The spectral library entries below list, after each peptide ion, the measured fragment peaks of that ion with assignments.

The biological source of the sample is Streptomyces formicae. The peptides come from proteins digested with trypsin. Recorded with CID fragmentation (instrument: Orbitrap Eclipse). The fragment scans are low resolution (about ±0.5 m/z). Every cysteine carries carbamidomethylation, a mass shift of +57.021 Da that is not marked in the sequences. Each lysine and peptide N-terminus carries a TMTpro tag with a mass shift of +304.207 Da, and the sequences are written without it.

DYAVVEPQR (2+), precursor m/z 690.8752
226.0,0.03;348.2,0.02;366.2,0.02;
382.2,0.03 = y3-H2O;383.1,0.15 = y3-NH3;400.2,0.54 = y3;
400.8,0.02;401.2,0.03;419.4,0.02;
420.2,0.30 = b1;420.7,0.05;451.3,0.02;
529.3,0.04 = y4;552.4,0.02;583.3,0.07 = b2;
628.3,0.10 = y5;633.3,0.02;634.3,0.02;
654.3,0.13 = b3;669.9,0.04;673.8,0.04;
674.2,0.03;678.9,0.02;681.9,0.08 = p-H2O²⁺;
682.4,0.06;725.4,0.02 = a4;727.4,0.05 = y6;
745.7,0.02;748.3,0.03;753.4,0.24 = b4;
754.2,0.03 = b4+i;759.4,0.02;798.2,0.02;
798.6,0.04;852.5,0.18 = b5;875.4,0.03;
920.8,0.03;953.5,0.04 = a6;958.2,0.02;
961.5,0.50 = y8;962.2,0.02;962.6,0.07;
963.5,0.02;980.5,0.02;981.5,1.00 = b6;
982.5,0.08 = b6+i;1076.6,0.02;1151.5,0.07;
1206.6,0.11 = b8;1207.6,0.02 = b8+i;1208.7,0.02;
1219.6,0.14;1220.6,0.50;1221.6,0.15;
1222.6,0.19;1223.6,0.46;1224.6,0.27;
1225.6,0.26;1226.6,0.26;1226.9,0.04;
1227.4,0.03;1249.5,0.03;1251.7,0.02;
1253.8,0.02
Reliability: 0.99

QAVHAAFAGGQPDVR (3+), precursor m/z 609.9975
262.1,0.02;274.2,0.42 = y2;275.2,0.03;
356.7,0.05;370.8,0.61 = b4²⁺;392.2,0.03;
405.8,0.04;406.2,0.61 = b5²⁺;406.8,0.13;
432.8,0.02;433.2,0.02 = b1;441.3,0.07;
441.8,1.00 = b6²⁺;442.3,0.26;486.3,0.19 = y4;
487.2,0.03;501.3,0.13;501.8,0.05;
504.3,0.09 = b2;514.7,0.03;515.3,0.73 = b7²⁺;
515.8,0.20;516.2,0.03;536.8,0.04;
550.2,0.03;550.8,0.86 = b8²⁺;551.3,0.23;
559.7,0.03;574.6,0.02;575.3,0.04 = a3;
579.2,0.26 = b9²⁺;579.8,0.09;600.9,0.04;
603.4,0.25 = b3;616.3,0.04;616.8,0.02;
657.7,0.02;671.3,0.14 = y6;671.8,0.43 = b11²⁺;
672.3,0.27;673.2,0.04;727.9,0.03;
728.3,0.74 = y7;729.3,0.17 = y7+i;740.4,0.05 = b4;
768.9,0.02 = b13-H2O²⁺;769.3,0.04;777.4,0.04;
777.8,0.74 = b13²⁺;778.4,0.45;779.2,0.02;
799.4,0.48 = y8;800.4,0.11 = y8+i;827.4,0.05 = b14²⁺;
827.9,0.02;836.8,0.05;837.4,0.04;
946.5,0.43 = y9;947.5,0.18 = y9+i;1017.5,0.29 = y10;
1018.5,0.12 = y10+i;1029.5,0.02 = b7;1088.5,0.17 = y11;
1089.5,0.07 = y11+i
Reliability: 0.99

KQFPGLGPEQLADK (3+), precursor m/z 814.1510
433.3,0.07;451.3,0.30 = y1;492.8,0.07;
506.8,0.34 = b3²⁺;507.3,0.11;566.4,0.28 = y2;
583.9,0.10 = b5²⁺;626.4,0.15;637.4,0.49 = y3;
638.4,0.10 = y3+i;640.5,0.50 = b6²⁺;667.4,0.12;
669.0,0.41 = b7²⁺;669.6,0.13;693.4,0.09;
714.9,0.26 = y11²⁺;715.5,0.09;740.5,0.11;
750.4,0.20 = y4;751.3,0.08 = y4+i;753.4,0.40;
753.9,0.10;779.1,0.09;781.9,0.23 = b9²⁺;
782.3,0.10;788.8,0.08;789.5,0.24;
789.9,0.28;793.1,1.00;796.4,0.12;
797.2,0.08;799.3,0.11;802.6,0.14;
846.0,0.28 = b10²⁺;846.3,0.11;846.6,0.08;
878.5,0.11 = y5;888.6,0.07;902.5,0.49 = b11²⁺;
903.0,0.20;938.0,0.29 = b12²⁺;938.5,0.17;
995.5,0.30 = b13²⁺;996.0,0.12;1012.7,0.33 = b3;
1104.6,0.24 = y7;1106.0,0.17;1106.7,0.09;
1132.6,0.08;1134.1,0.10;1140.2,0.14;
1140.7,0.31;1141.1,0.17;1141.6,0.21;
1142.1,0.32;1142.6,0.50;1143.2,0.58;
1143.6,0.49;1144.1,0.20;1161.6,0.25 = y8;
1162.7,0.08 = y8+i;1279.8,0.15 = b6;1336.9,0.13 = b7;
1428.7,0.19 = y11
Reliability: 0.99

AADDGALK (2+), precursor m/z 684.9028
230.1,0.04;305.1,0.03;313.1,0.04;
323.1,0.03;341.0,0.04;342.0,0.04;
358.2,0.15;376.2,0.13 = b1;429.0,0.06;
430.1,0.11;447.3,0.10 = b2;451.3,0.23 = y1;
452.3,0.03 = y1+i;562.3,0.54 = b3;563.2,0.05 = b3+i;
564.4,0.11 = y2;580.3,0.13;632.4,0.06;
635.5,0.04 = y3;644.4,0.03;649.8,0.13;
653.4,0.04;658.3,0.04;662.2,0.11;
662.8,0.03;663.2,0.03;663.8,0.09;
666.8,0.03;667.4,0.13;668.3,0.03;
675.8,0.30 = p-H2O²⁺;676.4,0.07;677.3,1.00 = b4;
678.4,0.07 = b4+i;692.5,0.92 = y4;693.5,0.08 = y4+i;
734.4,0.04 = b5;761.4,0.07;777.4,0.04 = a6;
805.4,0.09 = b6;807.5,0.55 = y5;808.5,0.05 = y5+i;
918.5,0.18 = b7;922.6,0.11 = y6;949.0,0.03;
949.5,0.03;993.6,0.19 = y7;994.5,0.03 = y7+i;
1011.5,0.25;1012.4,0.04;1028.7,0.05;
1064.6,0.05;1137.6,0.04;1139.7,0.11;
1196.6,0.03;1207.7,0.05;1208.7,0.23;
1209.7,0.15;1210.6,0.19;1211.6,0.32;
1212.6,0.28;1213.7,0.30;1214.6,0.25;
1215.6,0.03
Reliability: 0.99